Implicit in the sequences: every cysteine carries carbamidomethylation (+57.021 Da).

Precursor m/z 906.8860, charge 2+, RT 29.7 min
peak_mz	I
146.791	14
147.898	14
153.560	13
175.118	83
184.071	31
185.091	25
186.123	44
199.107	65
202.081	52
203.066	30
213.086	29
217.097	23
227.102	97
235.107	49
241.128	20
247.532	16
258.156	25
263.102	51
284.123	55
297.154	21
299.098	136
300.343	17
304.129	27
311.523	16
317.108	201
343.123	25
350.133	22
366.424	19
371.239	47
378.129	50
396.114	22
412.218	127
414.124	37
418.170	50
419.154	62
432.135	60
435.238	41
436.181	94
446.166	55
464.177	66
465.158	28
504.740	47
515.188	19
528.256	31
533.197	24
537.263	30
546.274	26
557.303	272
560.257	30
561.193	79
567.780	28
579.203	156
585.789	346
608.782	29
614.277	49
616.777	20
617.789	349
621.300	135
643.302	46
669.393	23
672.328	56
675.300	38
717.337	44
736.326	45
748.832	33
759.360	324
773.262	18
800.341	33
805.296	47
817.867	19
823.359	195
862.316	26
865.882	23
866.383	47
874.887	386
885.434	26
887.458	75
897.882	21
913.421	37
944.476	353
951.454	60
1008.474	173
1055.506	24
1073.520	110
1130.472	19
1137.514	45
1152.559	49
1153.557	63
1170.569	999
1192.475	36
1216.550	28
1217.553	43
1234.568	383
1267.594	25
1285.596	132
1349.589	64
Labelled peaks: y_1 +R at 175.118 | y_3 +IM[Oxidation] at 435.238 | y_5 +GE at 621.300 | y_6 +D at 736.326 | y_7 +S at 823.359 | y_8 +K at 951.454 | y_9 +G at 1008.474 | y_9++ at 504.740 | y_10 +E at 1137.514 | y_11 +P at 1234.568 | y_11++ at 617.789 | y_12 +D at 1349.589 | y_12++ at 675.300 | y_13++ +F at 748.832 | b_3 +GGS at 202.081 | b_4 +D at 317.108 | b_5 +F at 464.177 | b_6 +D at 579.203 | b_8 +PE at 805.296 | b_9 +G at 862.316 | b_12 +KSD at 1192.475 | y_2-CH4SO at 258.156 | y_3-CH4SO at 371.239 | y_4-H2O at 546.274 | y_5-CH4SO at 557.303 | y_6-CH4SO at 672.328 | y_7-CH4SO at 759.360 | y_8-CH4SO at 887.458 | y_9-CH4SO at 944.476 | y_10-CH4SO at 1073.520 | y_10-H2O++ at 560.257 | y_11-CH4SO at 1170.569 | y_11-H2O at 1216.550 | y_11-CH4SO++ at 585.789 | y_11-H2O++ at 608.782 | y_12-CH4SO at 1285.596 | y_12-CH4SO++ at 643.302 | b_3-H2O at 184.071 | b_4-H2O at 299.098 | b_5-H2O at 446.166 | b_6-H2O at 561.193 | a_5 at 436.181 | p-CH4SO++ at 874.887 | p-H2O++ at 897.882 | PEG internal at 284.123 | SDF internal at 350.133 | DFD internal at 378.129 | PEGK internal at 412.218 | SDFD internal at 465.158 | PEGKSD internal at 614.277
Interpretation: GGSDFDPEGKSDGEIM[Oxidation]R
Estimated confidence: 99%
Modified residues: oxidation on M16; Calculated monoisotopic mass: 1811.7632 Da; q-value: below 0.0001; Protein: Glutamate dehydrogenase (Fjoh_0708, A5FM33); Protein positions: 127-143; Species: Flavobacterium johnsoniae; Neutral mass: 1811.757 Da; Order not shown by the fragments: G1-S3, G13-E14, I15-M16

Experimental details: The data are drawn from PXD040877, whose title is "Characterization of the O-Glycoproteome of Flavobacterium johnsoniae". Species: Flavobacterium johnsoniae UW101. The sample: strain: UW101; extract: SDS-PAGE gel bands, trypsin digest. Proteolysis was carried out with trypsin. Mass spectrometer used: Orbitrap Fusion Lumos.